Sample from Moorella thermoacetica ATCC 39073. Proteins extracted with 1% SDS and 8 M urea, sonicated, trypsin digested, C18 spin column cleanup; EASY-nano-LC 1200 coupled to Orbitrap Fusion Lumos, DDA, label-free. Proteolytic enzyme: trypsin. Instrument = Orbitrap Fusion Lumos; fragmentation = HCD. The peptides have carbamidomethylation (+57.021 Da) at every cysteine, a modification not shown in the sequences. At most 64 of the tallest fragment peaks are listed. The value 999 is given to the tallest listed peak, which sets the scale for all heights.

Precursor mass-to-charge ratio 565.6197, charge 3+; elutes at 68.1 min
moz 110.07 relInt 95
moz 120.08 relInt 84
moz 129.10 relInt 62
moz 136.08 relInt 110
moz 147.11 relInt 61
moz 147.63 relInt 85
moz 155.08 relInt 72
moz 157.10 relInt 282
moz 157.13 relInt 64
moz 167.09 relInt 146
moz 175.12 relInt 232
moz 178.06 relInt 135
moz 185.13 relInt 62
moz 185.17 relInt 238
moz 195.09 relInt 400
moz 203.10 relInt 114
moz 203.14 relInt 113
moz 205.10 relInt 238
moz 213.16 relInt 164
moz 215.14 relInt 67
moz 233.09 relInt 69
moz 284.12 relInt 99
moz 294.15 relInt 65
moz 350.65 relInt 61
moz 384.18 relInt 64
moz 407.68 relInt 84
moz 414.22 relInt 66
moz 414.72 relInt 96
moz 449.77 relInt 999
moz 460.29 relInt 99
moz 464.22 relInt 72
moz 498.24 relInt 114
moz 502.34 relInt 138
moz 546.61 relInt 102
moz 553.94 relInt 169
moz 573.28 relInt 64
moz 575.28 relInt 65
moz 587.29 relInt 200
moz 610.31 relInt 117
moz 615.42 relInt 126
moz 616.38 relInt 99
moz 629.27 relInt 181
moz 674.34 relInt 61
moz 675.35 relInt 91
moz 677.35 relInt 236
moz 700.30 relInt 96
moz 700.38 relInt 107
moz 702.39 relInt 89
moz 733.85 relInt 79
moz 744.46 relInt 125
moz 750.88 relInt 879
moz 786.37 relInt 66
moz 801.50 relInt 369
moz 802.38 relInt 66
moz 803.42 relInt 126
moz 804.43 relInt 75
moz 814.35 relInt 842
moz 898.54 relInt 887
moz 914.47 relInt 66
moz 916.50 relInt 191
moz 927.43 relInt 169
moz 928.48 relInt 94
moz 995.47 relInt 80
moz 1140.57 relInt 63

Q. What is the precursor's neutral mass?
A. Computed: 1693.837 Da. Method: (m/z − 1.00728) × 3.

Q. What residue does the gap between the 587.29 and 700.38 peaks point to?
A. Observed difference: 113.09. Matching residue: leucine or isoleucine (L/I). Residue mass: 113.08.

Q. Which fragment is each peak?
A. 110.07 -> imm. H; 120.08 -> imm. F; 167.09 -> a2; 175.12 -> y1; 195.09 -> b2; 294.15 -> y4++; 384.18 -> b7++; 498.24 -> b9++; 546.61 -> y13+++; 587.29 -> y4; 677.35 -> y11++; 700.38 -> y5; 750.88 -> y12++; 995.47 -> b9; 1140.57 -> y9

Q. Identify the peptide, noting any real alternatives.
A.
1) GHFGRPDLDLPWER [high]